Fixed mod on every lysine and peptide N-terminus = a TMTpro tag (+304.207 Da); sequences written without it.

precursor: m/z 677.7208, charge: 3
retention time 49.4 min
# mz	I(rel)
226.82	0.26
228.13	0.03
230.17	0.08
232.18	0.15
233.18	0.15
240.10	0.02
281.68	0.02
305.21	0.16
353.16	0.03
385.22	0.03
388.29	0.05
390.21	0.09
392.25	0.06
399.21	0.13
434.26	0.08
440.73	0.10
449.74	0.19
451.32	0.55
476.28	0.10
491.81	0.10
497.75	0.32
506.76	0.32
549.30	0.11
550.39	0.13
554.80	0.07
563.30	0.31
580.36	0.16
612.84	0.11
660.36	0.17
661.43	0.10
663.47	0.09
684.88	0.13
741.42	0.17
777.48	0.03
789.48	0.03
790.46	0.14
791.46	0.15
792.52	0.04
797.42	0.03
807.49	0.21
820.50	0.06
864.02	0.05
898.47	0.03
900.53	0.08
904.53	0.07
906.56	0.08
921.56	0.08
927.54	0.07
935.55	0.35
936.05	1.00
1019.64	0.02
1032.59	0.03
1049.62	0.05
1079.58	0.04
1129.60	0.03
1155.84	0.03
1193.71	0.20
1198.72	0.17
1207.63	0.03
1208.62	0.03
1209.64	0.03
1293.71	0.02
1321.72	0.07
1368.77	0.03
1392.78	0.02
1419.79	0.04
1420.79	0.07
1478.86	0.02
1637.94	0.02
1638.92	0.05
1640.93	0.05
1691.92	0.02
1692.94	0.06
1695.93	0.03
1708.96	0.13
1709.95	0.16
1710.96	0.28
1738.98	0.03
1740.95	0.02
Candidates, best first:
#1 GNPSHTNLVQVEK [confident, 99%]
PTMs: only the fixed ones | Precursor mass error: -0.0 ppm | Matched intensity: 37% | Cleavages seen: 9 of 12 | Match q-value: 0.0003 | Precursor neutral mass: 2030.141 Da | Residues the ladder does not order: G1-N2, P3-S4, Q10-V11
Assigned peaks: 281.68 (y2-H2O 2+), 305.21 (cleaved tag), 353.16 (internal-HTN), 390.21 (b5-H2O 2+), 399.21 (b5 2+), 440.73 (b6-H2O 2+), 449.74 (b6 2+), 451.32 (y1), 476.28 (b2), 497.75 (b7-H2O 2+), 506.76 (b7 2+), 563.30 (b8 2+), 580.36 (y2), 612.84 (b9 2+), 660.36 (b4), 789.48 (y4-H2O), 790.46 (y4-NH3), 797.42 (b5), 807.49 (y4), 898.47 (b6), 906.56 (y5), 1019.64 (y6), 1207.63 (b9-NH3)
Further peaks fit a co-eluting peptide: SSAKQEELVK/3 at m/z 677.75, with 550.39 (y2), 663.47 (y3), 792.52 (y4), 921.56 (y5), 1049.62 (y6)

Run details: enzyme=trypsin. Instrument = Orbitrap Fusion Lumos.